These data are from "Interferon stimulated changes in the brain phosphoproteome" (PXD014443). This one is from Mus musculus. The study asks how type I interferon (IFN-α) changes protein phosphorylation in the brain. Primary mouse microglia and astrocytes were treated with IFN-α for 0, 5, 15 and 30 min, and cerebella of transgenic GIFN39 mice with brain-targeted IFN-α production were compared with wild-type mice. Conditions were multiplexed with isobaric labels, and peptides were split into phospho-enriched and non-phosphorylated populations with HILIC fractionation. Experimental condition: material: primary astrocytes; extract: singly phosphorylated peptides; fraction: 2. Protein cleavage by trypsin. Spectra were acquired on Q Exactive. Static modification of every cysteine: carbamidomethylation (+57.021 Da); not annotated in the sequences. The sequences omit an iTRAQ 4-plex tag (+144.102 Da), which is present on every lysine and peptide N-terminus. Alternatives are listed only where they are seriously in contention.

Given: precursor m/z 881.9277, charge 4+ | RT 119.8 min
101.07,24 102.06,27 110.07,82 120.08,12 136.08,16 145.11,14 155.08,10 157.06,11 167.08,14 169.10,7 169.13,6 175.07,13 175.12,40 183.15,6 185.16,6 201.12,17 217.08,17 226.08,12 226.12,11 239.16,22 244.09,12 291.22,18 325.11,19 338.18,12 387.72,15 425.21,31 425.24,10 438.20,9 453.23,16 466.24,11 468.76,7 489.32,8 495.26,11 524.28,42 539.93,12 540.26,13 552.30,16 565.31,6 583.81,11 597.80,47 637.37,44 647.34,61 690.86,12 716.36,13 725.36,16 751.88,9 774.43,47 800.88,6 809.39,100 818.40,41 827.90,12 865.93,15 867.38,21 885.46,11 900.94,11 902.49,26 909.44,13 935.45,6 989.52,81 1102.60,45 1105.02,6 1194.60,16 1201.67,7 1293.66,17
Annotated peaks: 175.12 (y1+) | 338.18 (y2+) | 425.21 (y3+) | 524.28 (y4+) | 637.37 (y5+) | 774.43 (y6+) | 387.72 (y6++) | 902.49 (y7+) | 989.52 (y8+) | 495.26 (y8++) | 1102.60 (y9+) | 1201.67 (y10+) | 453.23 (b3+) | 552.30 (b4+) | 468.76 (b7++) | 1194.60 (b9+) | 597.80 (b9++) | 1293.66 (b10+) | 647.34 (b10++) | 690.86 (b11++) | 867.38 (b14++) | 885.46 (y7-NH3+) | 725.36 (b12-H3PO4++) | 818.40 (b14-H3PO4++) | 425.24 (a3+) | 157.06 (int SS-H2O) | 175.07 (int SS) | 201.12 (int IS) | 217.08 (int SE) | 466.24 (int ISQH) | 101.07 (immonium Q) | 102.06 (immonium E) | 110.07 (immonium H) | 136.08 (immonium Y) | 145.11 (intact tag)
Sequences that fit:
- GNHVIRDEEVSS(+79.97)ADISSSSEVISQHLVSYR (0.95)
- GNHVIRDEEVS(+79.97)SADISSSSEVISQHLVSYR (0.05)
Too few site-determining ions to place the modification firmly.
Mods: phosphorylation on S12; Chemical formula: C142[13C]3H235N43[15N]O56P; Precursor mass error: +3.3 ppm; Share of listed intensity explained: 69%; Stretches of unproven order: G1-H3, I5-D7, S12-D14, I15-E20